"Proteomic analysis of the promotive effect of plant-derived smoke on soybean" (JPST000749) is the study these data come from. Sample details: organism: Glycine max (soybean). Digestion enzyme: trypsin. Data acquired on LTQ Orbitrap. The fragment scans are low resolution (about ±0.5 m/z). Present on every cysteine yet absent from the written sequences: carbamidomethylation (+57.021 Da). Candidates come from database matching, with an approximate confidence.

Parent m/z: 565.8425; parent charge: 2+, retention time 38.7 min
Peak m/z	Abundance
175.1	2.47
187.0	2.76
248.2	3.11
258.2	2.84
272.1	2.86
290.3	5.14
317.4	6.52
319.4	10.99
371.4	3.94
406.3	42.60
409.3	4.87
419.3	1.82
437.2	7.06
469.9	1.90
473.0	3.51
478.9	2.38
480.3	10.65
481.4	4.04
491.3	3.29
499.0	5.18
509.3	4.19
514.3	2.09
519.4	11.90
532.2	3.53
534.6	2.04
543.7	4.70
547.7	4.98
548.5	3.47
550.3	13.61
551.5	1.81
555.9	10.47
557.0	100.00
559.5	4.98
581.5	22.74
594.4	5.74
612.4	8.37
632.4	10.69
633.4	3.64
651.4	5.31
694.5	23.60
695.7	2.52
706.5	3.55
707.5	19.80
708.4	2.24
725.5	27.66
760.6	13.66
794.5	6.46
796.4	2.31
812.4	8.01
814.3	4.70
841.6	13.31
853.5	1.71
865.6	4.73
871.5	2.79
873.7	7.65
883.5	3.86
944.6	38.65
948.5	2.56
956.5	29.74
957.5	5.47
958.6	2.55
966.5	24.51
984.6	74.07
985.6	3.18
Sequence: SVALQLISATK (99%)
Modified residues: none
Theoretical neutral mass: 1129.6707 Da
Mass error: -0.2 ppm
Share of listed intensity explained: 65%
Backbone bonds with an ion: 9 of 10
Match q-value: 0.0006
Stretches of unproven order: S1-V2
Fragment matches: 248.2: y2, 319.4: y3, 406.3: y4, 519.4: y5, 632.4: y6, 760.6: y7, 873.7: y8, 437.2: y8++, 944.6: y9, 187.0: b2, 258.2: b3, 371.4: b4, 612.4: b6, 725.5: b7, 812.4: b8, 883.5: b9, 984.6: b10, 594.4: b6-H2O, 707.5: b7-H2O, 794.5: b8-H2O, 865.6: b9-H2O, 966.5: b10-H2O, 557.0: precursor-H2O++, 633.4: y6 M+1, 985.6: b10 M+1